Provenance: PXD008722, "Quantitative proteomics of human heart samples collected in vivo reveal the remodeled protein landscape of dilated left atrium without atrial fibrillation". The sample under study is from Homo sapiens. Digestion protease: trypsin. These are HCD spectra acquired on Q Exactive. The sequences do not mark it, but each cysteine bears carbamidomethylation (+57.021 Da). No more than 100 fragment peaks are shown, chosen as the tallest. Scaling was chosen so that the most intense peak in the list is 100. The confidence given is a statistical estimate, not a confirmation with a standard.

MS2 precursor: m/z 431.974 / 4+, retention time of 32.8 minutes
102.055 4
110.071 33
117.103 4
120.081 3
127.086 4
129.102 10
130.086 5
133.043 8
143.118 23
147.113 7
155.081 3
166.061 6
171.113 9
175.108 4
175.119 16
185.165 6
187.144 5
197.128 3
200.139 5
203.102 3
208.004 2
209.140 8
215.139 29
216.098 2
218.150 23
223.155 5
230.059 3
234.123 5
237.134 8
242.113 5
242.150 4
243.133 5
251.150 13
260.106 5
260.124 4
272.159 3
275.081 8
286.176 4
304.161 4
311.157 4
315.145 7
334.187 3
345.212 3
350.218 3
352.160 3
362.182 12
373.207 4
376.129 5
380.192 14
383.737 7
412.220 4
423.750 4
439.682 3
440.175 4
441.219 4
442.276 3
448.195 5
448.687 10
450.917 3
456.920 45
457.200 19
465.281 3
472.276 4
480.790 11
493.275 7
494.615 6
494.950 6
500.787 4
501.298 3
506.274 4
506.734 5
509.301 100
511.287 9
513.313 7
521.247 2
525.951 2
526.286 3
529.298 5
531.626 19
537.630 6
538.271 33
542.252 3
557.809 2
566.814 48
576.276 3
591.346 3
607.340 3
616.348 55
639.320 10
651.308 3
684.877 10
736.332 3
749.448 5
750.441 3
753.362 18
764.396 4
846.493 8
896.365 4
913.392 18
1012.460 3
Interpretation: TTGLVGLAVCNTPHER
Confidence: 99%
Not ruled out: none
Explained intensity: 29% | Species: Homo sapiens | Order not fixed by the main ion series: none
Fragment annotation:
  102.055 E immonium
  110.071 H immonium
  133.043 C(cam) immonium
  175.108 a2
  175.119 y1
  203.102 b2
  242.113 b3-H2O
  242.150 internal GLA
  260.124 b3
  272.159 internal TGL
  304.161 y2
  311.157 y5-H2O²⁺
  345.212 a4
  373.207 b4
  376.129 internal CNT
  441.219 y3
  448.195 y7-H2O²⁺
  448.687 y7-NH3²⁺
  457.200 y7²⁺
  472.276 b5
  501.298 a6
  506.734 y8²⁺
  511.287 b6-H2O
  521.247 y4-NH3
  529.298 b6
  538.271 y4
  542.252 y9²⁺
  639.320 y5
  736.332 y6-NH3
  753.362 y6
  896.365 y7-NH3
  913.392 y7
  1012.460 y8